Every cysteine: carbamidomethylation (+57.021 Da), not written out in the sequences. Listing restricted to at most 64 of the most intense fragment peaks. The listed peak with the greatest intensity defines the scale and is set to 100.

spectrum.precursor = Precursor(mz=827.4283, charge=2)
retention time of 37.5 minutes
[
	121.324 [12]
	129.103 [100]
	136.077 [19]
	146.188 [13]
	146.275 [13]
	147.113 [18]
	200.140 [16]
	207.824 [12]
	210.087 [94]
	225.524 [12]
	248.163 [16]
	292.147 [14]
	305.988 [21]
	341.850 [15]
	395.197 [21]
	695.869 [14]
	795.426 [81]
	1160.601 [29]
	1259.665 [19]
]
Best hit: KAKEDNVDFIVM(+15.99)TK, 90%
PTMs: oxidation on M12
Chemical formula: C72H120N18O24S
Error: -1.4 ppm
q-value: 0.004
Protein: Universal stress protein A (UspA) (CD630_08120, Q18A09)
Observed mass: 1652.842 Da
Residues the ladder does not order: K1-A2, K3-I10
Annotation: y(1)-H2O 129.103; y(1) 147.113; b(2) 200.140; y(2) 248.163; y(3) 395.197; b(10) 1160.601; b(11) 1259.665

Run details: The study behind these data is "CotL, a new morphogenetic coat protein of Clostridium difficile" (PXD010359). Species of origin: Clostridioides difficile 630. Sample conditions: strain: 630; material: spores; extract: total spore proteins, urea 8 M. Digestion: trypsin. The mass spectrometer used was Q Exactive HF, with HCD as the fragmentation method.